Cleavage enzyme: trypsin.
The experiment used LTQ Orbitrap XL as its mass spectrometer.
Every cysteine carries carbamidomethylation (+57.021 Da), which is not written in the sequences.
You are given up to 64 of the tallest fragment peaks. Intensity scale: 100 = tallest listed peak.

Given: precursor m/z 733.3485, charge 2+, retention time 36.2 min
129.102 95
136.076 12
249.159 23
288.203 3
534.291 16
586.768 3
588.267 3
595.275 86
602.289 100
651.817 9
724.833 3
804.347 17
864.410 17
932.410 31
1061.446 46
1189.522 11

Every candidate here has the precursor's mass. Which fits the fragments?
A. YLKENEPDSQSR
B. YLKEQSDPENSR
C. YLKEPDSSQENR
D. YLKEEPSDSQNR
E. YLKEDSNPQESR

YLKEQSDPENSR, choice B. b and y ions matched in the spectrum: 6 for A, 8 for B, 6 for C, 6 for D and 6 for E.

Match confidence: almost certain, 99%
Ion assignments:
mz,ion
136.076,immonium Y
249.159,a2+
534.291,b4+
595.275,y10++
602.289,y5+
651.817,y11++
724.833,prec-NH3++
804.347,y7+
864.410,b7+
932.410,y8+
1061.446,y9+